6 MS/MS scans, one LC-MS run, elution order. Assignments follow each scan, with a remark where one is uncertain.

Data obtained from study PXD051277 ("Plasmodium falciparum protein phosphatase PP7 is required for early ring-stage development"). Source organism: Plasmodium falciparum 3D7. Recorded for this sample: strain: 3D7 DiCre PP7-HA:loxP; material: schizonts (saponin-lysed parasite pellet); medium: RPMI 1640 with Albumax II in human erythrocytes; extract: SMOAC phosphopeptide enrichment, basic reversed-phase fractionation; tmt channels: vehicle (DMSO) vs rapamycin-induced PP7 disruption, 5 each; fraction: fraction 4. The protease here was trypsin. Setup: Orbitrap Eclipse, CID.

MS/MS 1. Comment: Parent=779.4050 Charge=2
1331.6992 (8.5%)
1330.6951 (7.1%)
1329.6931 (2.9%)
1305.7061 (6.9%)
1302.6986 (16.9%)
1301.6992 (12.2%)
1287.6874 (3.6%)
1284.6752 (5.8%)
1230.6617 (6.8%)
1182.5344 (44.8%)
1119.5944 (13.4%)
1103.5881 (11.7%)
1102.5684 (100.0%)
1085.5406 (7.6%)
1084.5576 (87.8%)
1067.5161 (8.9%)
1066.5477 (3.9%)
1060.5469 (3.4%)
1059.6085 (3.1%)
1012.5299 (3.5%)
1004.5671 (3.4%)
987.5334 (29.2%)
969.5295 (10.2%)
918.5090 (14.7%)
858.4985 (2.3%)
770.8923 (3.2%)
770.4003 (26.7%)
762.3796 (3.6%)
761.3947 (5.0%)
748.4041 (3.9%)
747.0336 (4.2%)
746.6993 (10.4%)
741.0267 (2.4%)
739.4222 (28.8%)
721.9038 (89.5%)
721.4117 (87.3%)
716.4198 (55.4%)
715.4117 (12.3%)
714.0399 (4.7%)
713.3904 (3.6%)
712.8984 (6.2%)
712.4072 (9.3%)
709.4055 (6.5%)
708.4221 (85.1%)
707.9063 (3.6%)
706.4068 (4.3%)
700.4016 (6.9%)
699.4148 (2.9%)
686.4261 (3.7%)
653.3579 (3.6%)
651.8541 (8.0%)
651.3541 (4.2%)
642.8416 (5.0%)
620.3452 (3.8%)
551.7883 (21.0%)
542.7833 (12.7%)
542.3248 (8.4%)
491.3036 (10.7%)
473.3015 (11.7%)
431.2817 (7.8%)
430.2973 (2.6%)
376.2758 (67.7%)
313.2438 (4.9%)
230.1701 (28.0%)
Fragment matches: cleaved tag 230.1701 | y1 376.2758 | b2 473.3015 | y2 491.3036 | b3-H3PO4 542.3248 | b8-H3PO4++ 542.7833 | y3 620.3452 | y4 748.4041 | prec-H2O++ 770.4003 | prec-NH3++ 770.8923 | y6 918.5090 | b7-H3PO4 969.5295 | y7-H3PO4 987.5334 | b7 1067.5161 | b8-H3PO4 1084.5576 | b8 1182.5344
ID: [TMT6plex]-SRS[Phospho]GLQEDK[TMT6plex] (98%)
Molecular formula: C56[13C]8H111N16[15N]2O24P
Matched intensity: 34%
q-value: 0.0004
Protein's organism: Plasmodium falciparum
Precursor neutral mass: 1556.795 Da

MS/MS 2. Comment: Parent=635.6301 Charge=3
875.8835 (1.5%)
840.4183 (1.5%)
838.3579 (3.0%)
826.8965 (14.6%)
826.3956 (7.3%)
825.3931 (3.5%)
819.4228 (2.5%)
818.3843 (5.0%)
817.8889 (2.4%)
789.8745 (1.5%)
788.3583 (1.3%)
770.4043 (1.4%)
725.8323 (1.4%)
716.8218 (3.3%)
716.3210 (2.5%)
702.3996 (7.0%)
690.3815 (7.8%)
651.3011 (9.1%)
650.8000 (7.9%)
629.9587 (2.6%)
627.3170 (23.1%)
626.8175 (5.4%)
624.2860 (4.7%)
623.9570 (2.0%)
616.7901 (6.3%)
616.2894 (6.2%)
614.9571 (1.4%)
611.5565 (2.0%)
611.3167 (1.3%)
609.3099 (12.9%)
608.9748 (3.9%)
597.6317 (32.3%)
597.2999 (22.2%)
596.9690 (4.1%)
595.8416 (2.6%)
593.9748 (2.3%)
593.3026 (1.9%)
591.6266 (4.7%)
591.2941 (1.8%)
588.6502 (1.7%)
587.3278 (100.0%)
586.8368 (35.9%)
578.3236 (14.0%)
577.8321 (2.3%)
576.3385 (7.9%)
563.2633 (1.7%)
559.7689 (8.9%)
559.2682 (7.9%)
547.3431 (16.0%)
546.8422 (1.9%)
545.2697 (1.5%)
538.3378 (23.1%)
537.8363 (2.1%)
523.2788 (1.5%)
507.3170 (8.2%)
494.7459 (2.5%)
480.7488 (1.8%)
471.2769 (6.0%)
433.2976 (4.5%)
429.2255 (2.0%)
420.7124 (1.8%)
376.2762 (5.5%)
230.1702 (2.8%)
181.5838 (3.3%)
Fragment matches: cleaved tag 230.1702 | y1 376.2762 | b5-NH3++ 420.7124 | b5++ 429.2255 | b6++ 494.7459 | y2 507.3170 | b7++ 559.2682 | b7++ iso1 559.7689 | y3-H3PO4 576.3385 | b8++ 616.2894 | b8++ iso1 616.7901 | prec-NH3+++ 629.9587 | b9-H3PO4++ 650.8000 | b9-H3PO4++ iso1 651.3011 | y4-H3PO4 690.3815 | b10-H3PO4++ 716.3210 | b10-H3PO4++ iso1 716.8218 | y4 788.3583 | y5-H3PO4 819.4228 | b5-NH3 840.4183
ID: [TMT6plex]-ERNNNMENS[Phospho]MK[TMT6plex] (90%)
Molecular formula: C67[13C]8H128N21[15N]2O28PS2
Matched intensity: 20%
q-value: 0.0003
Protein's organism: Plasmodium falciparum
Precursor neutral mass: 1903.868 Da

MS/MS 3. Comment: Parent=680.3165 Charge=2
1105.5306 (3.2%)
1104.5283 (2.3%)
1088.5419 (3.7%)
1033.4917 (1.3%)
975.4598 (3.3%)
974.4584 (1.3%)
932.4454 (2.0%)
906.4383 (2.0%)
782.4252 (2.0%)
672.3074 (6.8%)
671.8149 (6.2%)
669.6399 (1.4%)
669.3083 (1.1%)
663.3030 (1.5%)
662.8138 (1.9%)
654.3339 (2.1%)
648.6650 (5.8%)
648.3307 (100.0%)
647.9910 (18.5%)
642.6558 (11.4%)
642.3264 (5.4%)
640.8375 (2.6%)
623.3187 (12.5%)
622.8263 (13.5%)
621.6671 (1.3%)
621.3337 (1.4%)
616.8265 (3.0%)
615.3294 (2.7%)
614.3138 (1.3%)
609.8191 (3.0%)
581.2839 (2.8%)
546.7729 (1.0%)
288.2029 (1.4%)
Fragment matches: y2 288.2029 | prec-NH3++ 671.8149 | b7-H3PO4 974.4584
ID: [TMT6plex]-TMTNNNS[Phospho]LR (30%); [TMT6plex]-T[Phospho]MTNNNSLR (15%); [TMT6plex]-TMT[Phospho]NNNSLR (10%)
The fragments leave the site open.
Precursor neutral mass: 1358.618 Da

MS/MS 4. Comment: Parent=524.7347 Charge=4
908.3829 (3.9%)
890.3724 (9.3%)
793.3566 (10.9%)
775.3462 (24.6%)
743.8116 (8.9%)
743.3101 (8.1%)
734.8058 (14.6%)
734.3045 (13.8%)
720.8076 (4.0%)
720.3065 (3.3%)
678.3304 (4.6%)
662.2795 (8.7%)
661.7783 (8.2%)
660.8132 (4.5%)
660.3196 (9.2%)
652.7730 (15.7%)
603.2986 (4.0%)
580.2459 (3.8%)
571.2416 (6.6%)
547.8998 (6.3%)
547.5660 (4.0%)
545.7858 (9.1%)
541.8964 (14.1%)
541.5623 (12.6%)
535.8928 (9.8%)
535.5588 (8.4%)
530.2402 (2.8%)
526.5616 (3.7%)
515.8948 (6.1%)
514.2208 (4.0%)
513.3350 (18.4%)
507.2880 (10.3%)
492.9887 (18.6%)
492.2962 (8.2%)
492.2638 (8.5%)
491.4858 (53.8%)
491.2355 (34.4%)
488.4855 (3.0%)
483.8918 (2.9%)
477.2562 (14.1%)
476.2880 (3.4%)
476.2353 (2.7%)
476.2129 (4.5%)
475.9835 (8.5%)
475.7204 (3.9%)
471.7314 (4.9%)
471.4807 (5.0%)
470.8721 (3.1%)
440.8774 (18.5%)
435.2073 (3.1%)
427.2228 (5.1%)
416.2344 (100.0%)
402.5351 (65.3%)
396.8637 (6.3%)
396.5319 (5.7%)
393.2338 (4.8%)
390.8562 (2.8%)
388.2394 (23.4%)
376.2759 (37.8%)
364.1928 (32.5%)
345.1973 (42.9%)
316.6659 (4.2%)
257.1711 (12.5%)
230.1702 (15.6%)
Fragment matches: cleaved tag 230.1702 | y2++ 257.1711 | y6+++ 364.1928 | y1 376.2759 | b1 393.2338 | y7+++ 402.5351 | y8+++ 440.8774 | y5++ 477.2562 | y9+++ 483.8918 | y2 513.3350 | y6++ 545.7858 | b8-H3PO4++ 580.2459 | y7++ 603.2986 | y8++ 660.8132 | b9-H3PO4++ 661.7783 | b9-H3PO4++ iso1 662.2795 | b4-H3PO4 678.3304 | b10-H3PO4++ 743.3101 | b10-H3PO4++ iso1 743.8116 | b5-H3PO4 793.3566 | b6-H3PO4 908.3829
ID: [TMT6plex]-YS[Phospho]SEDDHNYYHK[TMT6plex] (55%); [TMT6plex]-YSS[Phospho]EDDHNYYHK[TMT6plex] (45%)
The fragments leave the site open.
Protein's organism: Plasmodium falciparum
Precursor neutral mass: 2094.910 Da

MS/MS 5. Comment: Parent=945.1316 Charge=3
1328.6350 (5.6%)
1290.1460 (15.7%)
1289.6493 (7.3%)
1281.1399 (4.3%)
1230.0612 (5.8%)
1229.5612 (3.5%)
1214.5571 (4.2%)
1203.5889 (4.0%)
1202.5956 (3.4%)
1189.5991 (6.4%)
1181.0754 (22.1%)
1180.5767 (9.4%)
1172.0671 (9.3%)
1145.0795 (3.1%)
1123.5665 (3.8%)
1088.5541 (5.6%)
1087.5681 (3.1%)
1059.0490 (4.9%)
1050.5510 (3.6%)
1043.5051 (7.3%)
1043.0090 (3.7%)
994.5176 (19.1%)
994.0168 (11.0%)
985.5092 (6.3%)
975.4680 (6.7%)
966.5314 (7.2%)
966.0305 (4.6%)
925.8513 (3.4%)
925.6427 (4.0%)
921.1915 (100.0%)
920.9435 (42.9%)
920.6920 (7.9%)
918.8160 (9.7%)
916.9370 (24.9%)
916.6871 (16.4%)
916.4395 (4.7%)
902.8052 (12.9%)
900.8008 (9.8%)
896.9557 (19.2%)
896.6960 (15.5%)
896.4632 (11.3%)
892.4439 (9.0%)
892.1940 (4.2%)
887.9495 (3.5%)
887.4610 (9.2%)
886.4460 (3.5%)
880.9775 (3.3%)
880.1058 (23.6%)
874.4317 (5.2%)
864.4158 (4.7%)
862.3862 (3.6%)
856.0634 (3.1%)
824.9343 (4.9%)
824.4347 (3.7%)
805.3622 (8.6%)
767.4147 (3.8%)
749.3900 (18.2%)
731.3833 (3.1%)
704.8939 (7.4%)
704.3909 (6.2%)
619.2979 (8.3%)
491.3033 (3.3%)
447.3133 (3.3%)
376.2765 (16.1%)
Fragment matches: y1 376.2765 | y2 491.3033 | b3 619.2979 | y8++ 704.3909 | y8++ iso1 704.8939 | y4-H2O 731.3833 | y4 749.3900 | y10-H3PO4++ 767.4147 | b5 805.3622 | y11-H3PO4++ 824.4347 | y11-H3PO4++ iso1 824.9343 | b6 862.3862 | y5 864.4158 | y12-H3PO4++ 880.9775 | y14-H3PO4++ 966.0305 | y14-H3PO4++ iso1 966.5314 | b7 975.4680 | b15-H3PO4++ 994.0168 | b15-H3PO4++ iso1 994.5176 | b15++ 1043.0090 | b15++ iso1 1043.5051 | b8 1088.5541 | b18-H3PO4++ 1180.5767 | b18-H3PO4++ iso1 1181.0754 | b9 1202.5956 | b9 iso1 1203.5889 | b18++ 1229.5612 | b18++ iso1 1230.0612 | b11-H3PO4 1328.6350
ID: [TMT6plex]-EMEGEGILNGS[Phospho]SK[TMT6plex]VDEEDK[TMT6plex] (90%); [TMT6plex]-EMEGEGILNGSS[Phospho]K[TMT6plex]VDEEDK[TMT6plex] (5%)
The fragments leave the site open.
Molecular formula: C107[13C]12H197N25[15N]3O46PS
Matched intensity: 34%
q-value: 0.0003
Protein's organism: Plasmodium falciparum
Precursor neutral mass: 2832.373 Da

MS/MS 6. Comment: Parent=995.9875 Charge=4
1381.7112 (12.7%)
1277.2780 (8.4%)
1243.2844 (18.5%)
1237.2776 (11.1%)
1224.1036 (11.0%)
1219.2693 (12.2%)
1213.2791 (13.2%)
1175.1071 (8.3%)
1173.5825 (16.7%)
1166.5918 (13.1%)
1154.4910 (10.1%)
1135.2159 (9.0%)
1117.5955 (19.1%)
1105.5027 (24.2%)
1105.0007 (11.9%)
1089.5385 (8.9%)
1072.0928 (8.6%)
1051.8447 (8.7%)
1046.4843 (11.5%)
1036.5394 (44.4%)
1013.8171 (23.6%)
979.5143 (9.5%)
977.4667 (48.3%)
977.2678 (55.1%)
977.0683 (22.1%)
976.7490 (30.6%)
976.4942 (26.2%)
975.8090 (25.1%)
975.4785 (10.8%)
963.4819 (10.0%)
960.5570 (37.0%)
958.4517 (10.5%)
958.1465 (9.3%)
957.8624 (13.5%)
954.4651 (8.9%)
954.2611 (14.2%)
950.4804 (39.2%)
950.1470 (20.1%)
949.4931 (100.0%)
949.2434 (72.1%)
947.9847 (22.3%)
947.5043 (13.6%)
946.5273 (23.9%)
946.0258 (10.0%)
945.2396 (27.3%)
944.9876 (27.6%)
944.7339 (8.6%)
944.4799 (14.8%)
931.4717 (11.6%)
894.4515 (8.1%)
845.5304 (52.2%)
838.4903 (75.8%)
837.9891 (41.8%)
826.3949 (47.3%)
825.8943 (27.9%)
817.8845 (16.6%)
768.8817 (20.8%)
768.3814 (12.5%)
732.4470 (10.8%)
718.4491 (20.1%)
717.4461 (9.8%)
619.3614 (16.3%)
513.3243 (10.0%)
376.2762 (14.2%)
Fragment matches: y1 376.2762 | y3 619.3614 | y4 732.4470 | b11++ 768.3814 | b11++ iso1 768.8817 | b12++ 825.8943 | b12++ iso1 826.3949 | y10++ 837.9891 | y10++ iso1 838.4903 | y5 845.5304 | y12++ 946.0258 | y6 960.5570 | b7 1036.5394 | b17-H3PO4++ 1105.0007 | b17-H3PO4++ iso1 1105.5027
ID: [TMT6plex]-HVNNNLDNNRDDIC[Carbamidomethyl]S[Phospho]TDLK[TMT6plex]EDDILNEK[TMT6plex] (85%)
Molecular formula: C153[13C]12H270N44[15N]3O62PS
Matched intensity: 32%
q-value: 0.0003
Protein's organism: Plasmodium falciparum
Precursor neutral mass: 3979.921 Da